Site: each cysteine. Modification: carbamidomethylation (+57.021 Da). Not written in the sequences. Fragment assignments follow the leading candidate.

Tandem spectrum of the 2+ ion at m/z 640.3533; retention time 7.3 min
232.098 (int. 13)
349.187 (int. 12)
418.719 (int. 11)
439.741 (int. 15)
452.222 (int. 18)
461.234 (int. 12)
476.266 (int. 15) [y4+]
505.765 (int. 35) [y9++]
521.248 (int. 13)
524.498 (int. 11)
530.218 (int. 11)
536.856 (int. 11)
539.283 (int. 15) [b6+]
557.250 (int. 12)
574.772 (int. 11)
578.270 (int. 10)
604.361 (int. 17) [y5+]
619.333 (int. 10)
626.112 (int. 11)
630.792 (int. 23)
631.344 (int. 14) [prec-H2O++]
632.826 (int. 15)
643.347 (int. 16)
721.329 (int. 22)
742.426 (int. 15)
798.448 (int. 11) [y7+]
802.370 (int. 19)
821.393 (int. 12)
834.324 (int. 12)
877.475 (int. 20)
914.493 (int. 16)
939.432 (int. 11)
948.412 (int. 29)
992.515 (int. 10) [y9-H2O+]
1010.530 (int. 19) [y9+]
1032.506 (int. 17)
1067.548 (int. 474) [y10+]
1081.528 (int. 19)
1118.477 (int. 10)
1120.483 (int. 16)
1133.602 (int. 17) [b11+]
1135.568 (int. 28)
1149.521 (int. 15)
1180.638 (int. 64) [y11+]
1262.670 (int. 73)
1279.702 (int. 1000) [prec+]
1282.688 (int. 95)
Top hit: VIGPDGHKEVTK, 99%
PTMs: none | Calculated mass: 1278.6932 Da | Error: -0.9 ppm | Explained intensity: 72% | Cleavages seen: 8 of 11 | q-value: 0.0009 | From protein: Fibrinogen alpha chain (FGA, P02671) | Protein's organism: Homo sapiens | Precursor neutral mass: 1278.692 Da | Peptide ends: one end was not made by the enzyme | Order not shown by the fragments: P4-D5, E9-T11

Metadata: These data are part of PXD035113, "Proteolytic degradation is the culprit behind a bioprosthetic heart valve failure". The biological source of the sample is Homo sapiens. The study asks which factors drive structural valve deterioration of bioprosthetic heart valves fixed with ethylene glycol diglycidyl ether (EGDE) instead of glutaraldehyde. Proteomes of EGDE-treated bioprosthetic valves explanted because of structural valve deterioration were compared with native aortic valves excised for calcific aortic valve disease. Enzymatic digestion was performed using trypsin. The spectra were recorded on maXis.